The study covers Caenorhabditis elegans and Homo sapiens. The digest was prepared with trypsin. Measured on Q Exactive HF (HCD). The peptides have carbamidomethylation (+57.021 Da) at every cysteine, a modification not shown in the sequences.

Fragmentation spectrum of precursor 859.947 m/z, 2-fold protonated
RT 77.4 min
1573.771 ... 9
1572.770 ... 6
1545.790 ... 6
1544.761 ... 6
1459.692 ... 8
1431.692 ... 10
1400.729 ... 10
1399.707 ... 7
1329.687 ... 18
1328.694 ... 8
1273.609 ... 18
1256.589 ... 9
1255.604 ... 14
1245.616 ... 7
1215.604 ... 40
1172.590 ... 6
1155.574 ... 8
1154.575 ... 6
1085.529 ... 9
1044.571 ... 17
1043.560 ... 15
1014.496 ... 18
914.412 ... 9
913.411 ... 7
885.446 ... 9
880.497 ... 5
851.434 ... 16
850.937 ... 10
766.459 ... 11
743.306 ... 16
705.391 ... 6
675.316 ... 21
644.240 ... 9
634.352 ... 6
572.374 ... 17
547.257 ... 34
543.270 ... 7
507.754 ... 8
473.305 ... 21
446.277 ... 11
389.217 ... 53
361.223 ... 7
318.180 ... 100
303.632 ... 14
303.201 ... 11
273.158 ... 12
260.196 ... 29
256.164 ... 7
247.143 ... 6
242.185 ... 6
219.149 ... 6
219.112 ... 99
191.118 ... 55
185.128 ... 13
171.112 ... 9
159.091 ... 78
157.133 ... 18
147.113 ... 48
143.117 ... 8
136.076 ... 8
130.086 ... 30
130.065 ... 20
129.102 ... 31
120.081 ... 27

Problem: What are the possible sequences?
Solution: QRFDQPLEASTWLK [confident]

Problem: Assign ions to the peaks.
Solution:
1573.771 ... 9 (y13-NH3+)
1572.770 ... 6 (b13+)
1545.790 ... 6 (n/a)
1544.761 ... 6 (n/a)
1459.692 ... 8 (b12+)
1431.692 ... 10 (a12+)
1400.729 ... 10 (n/a)
1399.707 ... 7 (n/a)
1329.687 ... 18 (n/a)
1328.694 ... 8 (n/a)
1273.609 ... 18 (b11+)
1256.589 ... 9 (b11-NH3+)
1255.604 ... 14 (b11-H2O+)
1245.616 ... 7 (a11+)
1215.604 ... 40 (n/a)
1172.590 ... 6 (n/a)
1155.574 ... 8 (b10-H2O+ M+1)
1154.575 ... 6 (b10-H2O+)
1085.529 ... 9 (b9+)
1044.571 ... 17 (y9+)
1043.560 ... 15 (n/a)
1014.496 ... 18 (b8+)
914.412 ... 9 (n/a)
913.411 ... 7 (n/a)
885.446 ... 9 (b7+)
880.497 ... 5 (n/a)
851.434 ... 16 (parent-NH3++)
850.937 ... 10 (parent-H2O++)
766.459 ... 11 (n/a)
743.306 ... 16 (n/a)
705.391 ... 6 (y6+)
675.316 ... 21 (b5+)
644.240 ... 9 (n/a)
634.352 ... 6 (y5+)
572.374 ... 17 (n/a)
547.257 ... 34 (b4+)
543.270 ... 7 (b9++)
507.754 ... 8 (b8++)
473.305 ... 21 (n/a)
446.277 ... 11 (y3+)
389.217 ... 53 (n/a)
361.223 ... 7 (n/a)
318.180 ... 100 (n/a)
303.632 ... 14 (n/a)
303.201 ... 11 (n/a)
273.158 ... 12 (n/a)
260.196 ... 29 (y2+)
256.164 ... 7 (n/a)
247.143 ... 6 (n/a)
242.185 ... 6 (y2-H2O+)
219.149 ... 6 (n/a)
219.112 ... 99 (n/a)
191.118 ... 55 (n/a)
185.128 ... 13 (n/a)
171.112 ... 9 (n/a)
159.091 ... 78 (imm. W)
157.133 ... 18 (n/a)
147.113 ... 48 (y1+)
143.117 ... 8 (n/a)
136.076 ... 8 (n/a)
130.086 ... 30 (y1-NH3+)
130.065 ... 20 (n/a)
129.102 ... 31 (y1-H2O+)
120.081 ... 27 (imm. F)